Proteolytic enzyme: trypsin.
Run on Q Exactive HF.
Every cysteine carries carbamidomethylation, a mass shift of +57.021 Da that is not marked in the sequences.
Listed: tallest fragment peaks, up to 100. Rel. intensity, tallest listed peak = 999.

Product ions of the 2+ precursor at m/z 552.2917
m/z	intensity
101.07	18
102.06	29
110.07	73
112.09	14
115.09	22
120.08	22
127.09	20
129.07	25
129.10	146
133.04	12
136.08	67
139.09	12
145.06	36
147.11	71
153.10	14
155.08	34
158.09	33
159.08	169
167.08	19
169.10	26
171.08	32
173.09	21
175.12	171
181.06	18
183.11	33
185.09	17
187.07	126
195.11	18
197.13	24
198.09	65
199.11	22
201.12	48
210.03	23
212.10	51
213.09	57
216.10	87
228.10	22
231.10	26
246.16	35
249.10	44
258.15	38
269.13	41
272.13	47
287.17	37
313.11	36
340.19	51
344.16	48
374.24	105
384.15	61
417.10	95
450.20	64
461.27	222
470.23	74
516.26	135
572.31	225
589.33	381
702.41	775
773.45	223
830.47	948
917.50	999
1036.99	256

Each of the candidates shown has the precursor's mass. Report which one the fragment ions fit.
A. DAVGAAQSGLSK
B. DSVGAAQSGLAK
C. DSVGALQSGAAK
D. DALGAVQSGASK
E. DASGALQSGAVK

Answer: E, DASGALQSGAVK. The matched b and y ions number 3 for A, 1 for B, 1 for C, 3 for D and 9 for E.

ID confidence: high, 99%
Peak identities: 101.07 Imm-Q, 129.07 int. GA, 129.10 y1-H2O, 145.06 int. SG, 147.11 y1, 159.08 a2, 187.07 b2, 198.09 int. QS-H2O, 216.10 int. QS, 313.11 b4-H2O, 344.16 int. QSGA, 374.24 y4, 384.15 b5-H2O, 461.27 y5, 572.31 y6-NH3, 589.33 y6, 702.41 y7, 773.45 y8, 830.47 y9, 917.50 y10